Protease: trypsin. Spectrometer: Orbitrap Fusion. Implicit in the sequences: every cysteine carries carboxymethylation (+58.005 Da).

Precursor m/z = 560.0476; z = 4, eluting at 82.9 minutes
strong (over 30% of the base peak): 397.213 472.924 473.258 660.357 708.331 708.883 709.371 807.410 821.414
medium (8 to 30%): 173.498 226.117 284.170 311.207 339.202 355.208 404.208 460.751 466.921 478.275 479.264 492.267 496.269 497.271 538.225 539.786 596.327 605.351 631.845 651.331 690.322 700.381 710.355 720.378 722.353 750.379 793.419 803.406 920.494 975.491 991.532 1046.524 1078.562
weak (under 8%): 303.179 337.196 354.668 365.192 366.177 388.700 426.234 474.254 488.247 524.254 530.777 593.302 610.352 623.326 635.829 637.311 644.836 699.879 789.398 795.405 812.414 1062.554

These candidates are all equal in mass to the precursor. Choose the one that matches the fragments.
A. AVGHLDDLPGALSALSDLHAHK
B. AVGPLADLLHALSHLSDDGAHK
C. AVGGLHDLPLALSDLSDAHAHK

Best fit: A
Count of matched b and y ions: 28 for A, 3 for B and 3 for C.

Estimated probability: 99%
Peak identities: 226.117 [PGA internal]; 284.170 [y2]; 303.179 [y5^2]; 337.196 [y3-H2O]; 339.202 [LPGA internal]; 354.668 [b7^2]; 355.208 [y3]; 365.192 [b4]; 366.177 [HLD internal]; 404.208 [y7^2]; 426.234 [PGALS internal]; 460.751 [y8^2]; 472.924 [y14^3]; 473.258 [y14^3 M+1]; 474.254 [y4-H2O]; 478.275 [b5]; 488.247 [b10^2]; 492.267 [y4]; 496.269 [y9^2]; 497.271 [PGALSA internal]; 530.777 [y10-H2O^2]; 539.786 [y10^2]; 593.302 [b6]; 596.327 [y11^2]; 605.351 [y5]; 623.326 [y12-NH3^2]; 631.845 [y12^2]; 660.357 [y13^2]; 690.322 [b7-H2O]; 699.879 [y14-H2O^2]; 700.381 [y14-H2O^2 M+1]; 708.331 [b7]; 708.883 [y14^2]; 720.378 [y6]; 789.398 [y7-H2O]; 793.419 [a8]; 803.406 [b8-H2O]; 807.410 [y7]; 821.414 [b8]; 920.494 [y8]; 975.491 [b10]; 991.532 [y9]; 1046.524 [b11]; 1078.562 [y10]